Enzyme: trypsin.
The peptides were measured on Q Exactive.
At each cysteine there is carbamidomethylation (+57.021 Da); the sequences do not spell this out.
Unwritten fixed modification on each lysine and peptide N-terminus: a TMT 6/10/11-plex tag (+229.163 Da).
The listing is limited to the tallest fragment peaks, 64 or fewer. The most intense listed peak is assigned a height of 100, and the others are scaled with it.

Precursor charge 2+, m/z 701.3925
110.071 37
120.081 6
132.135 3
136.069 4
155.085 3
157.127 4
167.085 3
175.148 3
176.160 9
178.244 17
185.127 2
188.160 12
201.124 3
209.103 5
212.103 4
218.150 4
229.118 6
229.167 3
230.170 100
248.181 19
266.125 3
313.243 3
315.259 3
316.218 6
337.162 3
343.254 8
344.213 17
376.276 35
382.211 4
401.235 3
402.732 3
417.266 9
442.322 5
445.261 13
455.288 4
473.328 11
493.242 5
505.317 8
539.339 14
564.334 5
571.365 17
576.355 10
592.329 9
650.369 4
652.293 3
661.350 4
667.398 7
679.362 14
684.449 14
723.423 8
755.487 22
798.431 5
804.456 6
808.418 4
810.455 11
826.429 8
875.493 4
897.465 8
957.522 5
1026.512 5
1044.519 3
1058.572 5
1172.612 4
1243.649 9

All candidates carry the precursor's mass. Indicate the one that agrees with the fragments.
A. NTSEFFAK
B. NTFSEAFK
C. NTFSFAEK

The answer is NTFSFAEK, option C.

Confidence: confident, 99%
Ions assigned: 230.170 [intact tag], 376.276 [y1], 344.213 [b1], 679.362 [b4], 445.261 [b2], 810.455 [y5], 576.355 [y3], 592.329 [b3], 417.266 [a2], 505.317 [y2], 826.429 [b5], 723.423 [y4], 897.465 [b6], 316.218 [a1], 120.081 [imm(F)], 798.431 [a5], 957.522 [y6], 1026.512 [b7], 564.334 [a3], 1058.572 [y7], 661.350 [b4-H2O], 808.418 [b5-H2O]